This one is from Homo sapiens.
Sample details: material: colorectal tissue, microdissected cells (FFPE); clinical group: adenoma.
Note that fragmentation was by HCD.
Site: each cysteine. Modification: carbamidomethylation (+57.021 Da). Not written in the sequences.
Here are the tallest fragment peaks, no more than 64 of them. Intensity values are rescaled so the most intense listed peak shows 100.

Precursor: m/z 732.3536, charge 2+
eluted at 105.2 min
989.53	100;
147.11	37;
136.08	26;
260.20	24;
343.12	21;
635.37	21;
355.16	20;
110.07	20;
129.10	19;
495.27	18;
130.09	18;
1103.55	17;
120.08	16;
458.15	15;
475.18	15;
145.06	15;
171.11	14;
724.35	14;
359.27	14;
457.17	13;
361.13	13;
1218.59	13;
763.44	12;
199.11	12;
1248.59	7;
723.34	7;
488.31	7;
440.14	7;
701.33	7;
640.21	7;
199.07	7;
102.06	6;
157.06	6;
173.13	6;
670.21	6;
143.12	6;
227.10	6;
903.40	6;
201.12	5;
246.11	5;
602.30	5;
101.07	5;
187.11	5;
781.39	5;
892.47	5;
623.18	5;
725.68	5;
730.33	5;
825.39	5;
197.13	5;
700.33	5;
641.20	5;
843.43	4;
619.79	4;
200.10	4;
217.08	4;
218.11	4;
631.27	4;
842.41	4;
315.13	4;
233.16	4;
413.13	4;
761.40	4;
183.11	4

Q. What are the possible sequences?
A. SGTDNPEQFEVLK
ID confidence: 0.99
Also possible: none

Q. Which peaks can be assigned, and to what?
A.
101.07	Q immonium
102.06	E immonium
120.08	F immonium
129.10	y_1-H2O
130.09	y_1-NH3
145.06	b_2
147.11	y_1
199.07	TD-H2O internal
199.11	PE-CO internal
217.08	TD internal
218.11	a_3
227.10	PE internal
246.11	b_3
260.20	y_2
343.12	b_4-H2O
355.16	PEQ internal
359.27	y_3
361.13	b_4
457.17	b_5-H2O
458.15	b_5-NH3
475.18	b_5
488.31	y_4
495.27	y_8++
631.27	PEQFE internal
635.37	y_5
723.34	precursor-H2O++
730.33	PEQFEV internal
763.44	y_6
892.47	y_7
989.53	y_8
1218.59	y_10

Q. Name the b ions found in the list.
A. b2, b3, b4 and b5.

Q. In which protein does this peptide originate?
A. Brefeldin A-inhibited guanine nucleotide-exchange protein 1 (ARFGEF1, Q9Y6D6), residues 684 to 696.